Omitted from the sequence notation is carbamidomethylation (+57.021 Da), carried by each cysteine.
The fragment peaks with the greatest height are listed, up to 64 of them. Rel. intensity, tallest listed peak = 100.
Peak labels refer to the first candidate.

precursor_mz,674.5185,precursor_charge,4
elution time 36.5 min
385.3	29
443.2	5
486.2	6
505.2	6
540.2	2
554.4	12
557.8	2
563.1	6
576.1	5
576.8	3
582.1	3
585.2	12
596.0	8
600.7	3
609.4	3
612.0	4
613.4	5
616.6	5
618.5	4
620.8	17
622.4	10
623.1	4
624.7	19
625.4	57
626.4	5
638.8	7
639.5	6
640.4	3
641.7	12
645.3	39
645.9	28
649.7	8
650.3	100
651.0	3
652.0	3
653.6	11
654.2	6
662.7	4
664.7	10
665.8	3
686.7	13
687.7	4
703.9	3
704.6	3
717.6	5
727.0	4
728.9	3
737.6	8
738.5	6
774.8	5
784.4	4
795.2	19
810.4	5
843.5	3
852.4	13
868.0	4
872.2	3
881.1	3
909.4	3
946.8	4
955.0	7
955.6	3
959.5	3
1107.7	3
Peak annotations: y5²⁺ at 385.3; y10²⁺ at 686.7; y11²⁺ at 737.6; y12²⁺ at 795.2; y13²⁺ at 852.4; b9²⁺ at 554.4; b9-H3PO4²⁺ at 505.2; b11-H3PO4²⁺ at 613.4; b17-H3PO4³⁺ at 664.7; y9²⁺ or b5-NH3 at 622.4; precursor-H3PO4⁴⁺ at 650.3
Top candidate: [-17.0265]-QKFHDS[+79.9663]EGDDTEETEDYRQFR, probability 0.99
Modifications: cyclisation to pyroglutamate on the N-terminus and phosphorylation on S6; Matched intensity: 37%; Cleavages seen: 5 of 20; Protein: Bcl-2-associated transcription factor 1 (Bclaf1, Q8K019); Organism: Mus musculus; Observed mass: 2694.045 Da; Order not shown by the fragments: Q1-G8, E12-D16, Y17-R21

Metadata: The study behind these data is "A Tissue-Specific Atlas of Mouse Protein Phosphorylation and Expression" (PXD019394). Species of origin: Mus musculus. Conditions of this sample: run type: fraction series; material: testis; extract: phosphopeptides, SCX-IMAC enrichment; fraction: 12. Digestion was done with trypsin. The instrument in this experiment was LTQ Orbitrap; ions were fragmented by CID. Fragment m/z values are accurate only to about 0.5.